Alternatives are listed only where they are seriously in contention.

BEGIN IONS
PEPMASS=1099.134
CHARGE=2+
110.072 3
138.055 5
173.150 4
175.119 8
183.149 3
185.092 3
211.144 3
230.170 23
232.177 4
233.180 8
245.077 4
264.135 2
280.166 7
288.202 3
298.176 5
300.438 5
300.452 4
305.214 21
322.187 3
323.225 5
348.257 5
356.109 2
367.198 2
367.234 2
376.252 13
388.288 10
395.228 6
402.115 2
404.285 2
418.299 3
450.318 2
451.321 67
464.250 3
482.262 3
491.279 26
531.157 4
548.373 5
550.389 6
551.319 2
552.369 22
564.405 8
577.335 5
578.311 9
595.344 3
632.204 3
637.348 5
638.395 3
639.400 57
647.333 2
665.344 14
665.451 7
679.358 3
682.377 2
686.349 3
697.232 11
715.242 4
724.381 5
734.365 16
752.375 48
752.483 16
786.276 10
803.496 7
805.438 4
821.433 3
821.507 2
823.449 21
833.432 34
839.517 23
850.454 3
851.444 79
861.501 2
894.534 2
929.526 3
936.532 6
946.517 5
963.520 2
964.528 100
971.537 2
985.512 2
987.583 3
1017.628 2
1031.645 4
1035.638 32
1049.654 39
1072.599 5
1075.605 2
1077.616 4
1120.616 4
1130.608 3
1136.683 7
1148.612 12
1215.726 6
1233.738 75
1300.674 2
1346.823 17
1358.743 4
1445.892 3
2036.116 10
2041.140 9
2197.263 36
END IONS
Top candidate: (+304.21)-ADSSSVLPSPLSISTK(+304.21)
Confidence in the match: near certain, 99%
Monoisotopic mass: 2196.2499 Da; Matched intensity: 75%; Cleavages seen: 14 of 15; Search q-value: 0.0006; Protein: TBC1 domain family member 9B (TBC1D9B, Q66K14); Protein positions: 355-370; Organism: Homo sapiens; Precursor neutral mass: 2196.253 Da
Peak assignments:
| m/z | ion |
|---|---|
| 183.15 | internal-LP-28 |
| 185.09 | internal-PS |
| 211.14 | internal-LP |
| 280.17 | internal-LPS-18 |
| 298.18 | internal-LPS |
| 305.21 | whole tag |
| 348.26 | a1 |
| 376.25 | b1 |
| 395.23 | internal-LPSP |
| 451.32 | y1 |
| 482.26 | internal-PSPLS |
| 491.28 | b2 |
| 552.37 | y2 |
| 578.31 | b3 |
| 595.34 | internal-PSPLSI |
| 637.35 | a4 |
| 639.40 | y3 |
| 647.33 | b4-18 |
| 665.34 | b4 |
| 724.38 | a5 |
| 734.37 | b5-18 |
| 752.38 | b5 |
| 752.48 | y4 |
| 821.51 | y5-18 |
| 823.45 | a6 |
| 833.43 | b6-18 |
| 839.52 | y5 |
| 851.44 | b6 |
| 936.53 | a7 |
| 946.52 | b7-18 |
| 964.53 | b7 |
| 1031.65 | y7-18 |
| 1049.65 | y7 |
| 1120.62 | a9 |
| 1130.61 | b9-18 |
| 1136.68 | y8 |
| 1148.61 | b9 |
| 1215.73 | y9-18 |
| 1233.74 | y9 |
| 1346.82 | y10 |
| 1358.74 | b11 |
| 1445.89 | y11 |
| 2197.26 | precursor |

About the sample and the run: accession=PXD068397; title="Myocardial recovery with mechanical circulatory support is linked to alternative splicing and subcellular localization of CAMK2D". The sample under study is from Homo sapiens. The proteins underwent trypsin digestion. Run on Q Exactive HF-X. Multiply charged fragments may be listed at their singly charged m/z, since the data were charge-deconvoluted.